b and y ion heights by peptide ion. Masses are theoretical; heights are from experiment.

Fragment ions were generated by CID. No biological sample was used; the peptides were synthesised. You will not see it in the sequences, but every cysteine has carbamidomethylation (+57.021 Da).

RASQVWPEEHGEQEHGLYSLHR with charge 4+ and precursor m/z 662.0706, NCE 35
312.178;2 = y2
364.696;4 = b6++
413.222;1 = b7++
425.262;3 = y3
426.539;2 = b11+++
443.236;9 = b4
477.743;1 = b8++
491.764;8 = y8++
512.294;7 = y4
521.587;11 = y13+++
542.305;43 = b5
555.253;2 = b14+++
556.286;2 = y9++
564.601;9 = y14+++
600.940;18 = b15+++
607.615;3 = y15+++
610.794;4 = b10++
620.315;33 = y10++
639.305;5 = b11++
639.966;70 = y16+++
675.357;17 = y5
684.836;5 = y11++
701.993;12 = y17+++
703.826;3 = b12++
711.996;9 = b18+++
713.347;21 = y12++
728.384;35 = b6
735.015;7 = y18+++
741.007;2 = b19+++
777.702;1 = y19+++
778.701;2 = b20+++
781.877;16 = y13++
788.441;6 = y6
806.712;3 = y20+++
824.388;8 = b21+++
825.437;8 = b7
830.391;5 = y21+++
832.377;7 = b14++
845.463;16 = y7
846.398;16 = y14++
900.906;2 = b15++
910.919;13 = y15++
929.417;1 = b16++
954.479;9 = b8
959.446;100 = y16++
982.522;3 = y8
1052.485;5 = y17++
1083.522;4 = b9
1167.549;1 = b20++

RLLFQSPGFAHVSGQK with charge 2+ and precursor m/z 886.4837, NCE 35
270.192;1 = b2
332.193;7 = y3
383.277;8 = b3
419.225;37 = y4
450.259;1 = b8++
514.270;4 = y10++
518.293;22 = y5
523.793;4 = b9++
530.345;6 = b4
557.786;2 = y11++
559.311;5 = b10++
627.841;61 = b11++
655.352;24 = y6
658.404;22 = b5
677.375;49 = b12++
695.349;6 = y13++
720.891;32 = b13++
726.389;17 = y7
745.436;45 = b6
749.402;20 = b14++
751.891;2 = y14++
808.433;6 = y15++
813.431;100 = b15++
842.488;24 = b7
873.458;6 = y8
899.510;9 = b8
930.479;6 = y9
1027.532;33 = y10
1046.578;25 = b9
1114.564;16 = y11
1117.615;59 = b10
1242.623;3 = y12
1254.674;37 = b11
1353.743;58 = b12
1389.691;7 = y13
1440.775;10 = b13
1497.796;8 = b14
1502.775;2 = y14
1615.859;2 = y15
1625.855;2 = b15

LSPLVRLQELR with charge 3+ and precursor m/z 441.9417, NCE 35
201.123;10 = b2
407.748;2 = y6++
562.351;100 = y9++
605.867;4 = y10++

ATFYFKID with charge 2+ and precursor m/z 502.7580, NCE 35
173.092;13 = b2
247.129;6 = y2
320.160;4 = b3
375.224;10 = y3
416.716;100 = y6++
436.239;5 = b7++
467.239;9 = y7++
483.224;15 = b4
522.292;44 = y4
630.292;8 = b5
685.356;57 = y5
758.387;9 = b6
832.424;77 = y6
871.471;26 = b7

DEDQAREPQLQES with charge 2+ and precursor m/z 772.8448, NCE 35
358.154;5 = b6++
360.104;1 = b3
363.151;7 = y3
471.202;2 = b8++
476.235;5 = y4
488.162;2 = b4
535.231;3 = b9++
559.199;5 = b5
591.773;13 = b10++
593.297;3 = y10++
604.294;1 = y5
650.810;3 = y11++
655.802;52 = b11++
701.346;42 = y6
715.301;29 = b6
720.323;100 = b12++
830.389;12 = y7
844.343;60 = b7
941.396;2 = b8
986.490;10 = y8
1057.527;5 = y9
1069.454;22 = b9
1182.539;38 = b10
1185.586;1 = y10
1310.597;16 = b11

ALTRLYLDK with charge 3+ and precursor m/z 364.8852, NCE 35
185.128;8 = b2
269.647;2 = y4++
375.224;4 = y3
454.764;100 = y7++
473.771;1 = b8++
511.306;4 = y8++
538.287;1 = y4

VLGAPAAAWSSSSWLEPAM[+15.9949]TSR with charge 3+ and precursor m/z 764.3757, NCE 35
262.151;1 = y2
270.181;4 = b3
339.666;4 = y6++
341.218;13 = b4
363.199;2 = y3
404.187;2 = y7++
509.308;1 = b6
510.234;2 = y4
553.769;3 = y9++
580.345;5 = b7
581.271;3 = y5
597.285;3 = y10++
640.801;4 = y11++
651.382;19 = b8
678.324;30 = y6
684.317;3 = y12++
807.367;18 = y7
820.872;3 = y14++
837.462;10 = b9
856.391;2 = y15++
891.909;4 = y16++
920.451;6 = y8
924.494;5 = b10
927.428;3 = y17++
975.954;100 = y18++
1011.526;4 = b11
1039.984;86 = y20++
1096.526;3 = y21++
1098.558;2 = b12
1106.530;2 = y9
1185.590;3 = b13
1280.594;1 = y11
1371.669;4 = b14
1484.753;1 = b15
1613.796;4 = b16

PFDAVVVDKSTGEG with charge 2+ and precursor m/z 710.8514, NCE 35
245.128;3 = b2
262.103;3 = y3
360.155;32 = b3
363.151;3 = y4
431.193;25 = b4
450.183;3 = y5
529.779;2 = b10++
530.261;39 = b5
531.277;17 = y11++
578.278;11 = y6
580.303;5 = b11++
588.791;1 = y12++
608.814;10 = b12++
629.329;51 = b6
662.325;2 = y13++
673.335;63 = b13++
693.305;100 = y7
728.398;18 = b7
792.373;50 = y8
843.425;11 = b8
891.442;75 = y9
971.520;6 = b9
990.510;18 = y10
1058.552;5 = b10
1061.547;8 = y11
1159.599;9 = b11
1176.574;10 = y12
1216.621;5 = b12
1323.643;1 = y13

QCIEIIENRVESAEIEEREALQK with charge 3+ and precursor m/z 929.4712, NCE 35
275.171;3 = y2
289.096;4 = b2
294.671;3 = y5++
372.722;7 = y6++
388.255;5 = y3
402.181;4 = b3
437.243;11 = y7++
459.293;16 = y4
501.764;3 = y8++
531.223;7 = b4
558.306;23 = y9++
588.335;7 = y5
622.828;3 = y10++
628.327;11 = b10++
644.307;7 = b5
658.346;7 = y11++
692.848;4 = b11++
701.862;33 = y12++
744.436;19 = y6
757.391;10 = b6
766.384;7 = y13++
771.883;4 = b13++
815.918;15 = y14++
836.404;7 = b14++
873.479;33 = y7
886.434;26 = b7
893.968;40 = y15++
950.990;71 = y16++
957.467;3 = b16++
1000.477;3 = b8
1002.521;19 = y8
1015.511;49 = y17++
1021.989;3 = b17++
1072.053;89 = y18++
1100.039;7 = b18++
1115.605;23 = y9
1128.595;75 = y19++
1156.578;41 = b9
1164.560;18 = b19++
1193.116;62 = y20++
1200.079;10 = b20++
1244.648;11 = y10
1249.658;100 = y21++
1255.646;5 = b10
1256.621;62 = b21++
1315.685;5 = y11
1320.650;74 = b22++
1329.674;22 = y22++
1384.689;8 = b11
1402.717;12 = y12
1471.721;1 = b12
1531.760;4 = y13
1542.758;3 = b13
1630.828;3 = y14
1671.801;3 = b14

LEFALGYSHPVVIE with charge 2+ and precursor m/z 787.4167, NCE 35
243.134;5 = b2
261.145;19 = y2
360.213;5 = y3
390.202;8 = b3
390.716;1 = y7++
459.281;1 = y4
461.239;22 = b4
500.759;2 = y9++
556.334;24 = y5
557.301;6 = y10++
558.280;2 = b10++
574.324;31 = b5
592.819;7 = y11++
607.814;5 = b11++
631.345;12 = b6
657.348;94 = b12++
666.353;13 = y12++
693.393;14 = y6
713.890;87 = b13++
730.875;2 = y13++
780.425;7 = y7
794.408;4 = b7
881.440;9 = b8
943.488;24 = y8
1000.510;94 = y9
1018.499;18 = b9
1113.594;22 = y10
1115.552;2 = b10
1184.631;13 = y11
1214.620;28 = b11
1313.689;100 = b12
1331.699;11 = y12
1426.773;10 = b13

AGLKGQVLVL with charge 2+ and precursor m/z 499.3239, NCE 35
231.170;9 = y2
344.254;1 = y3
370.245;9 = b4
384.242;31 = b8++
433.777;100 = b9++
443.323;1 = y4
555.325;1 = b6
654.393;7 = b7
767.477;37 = b8
866.546;6 = b9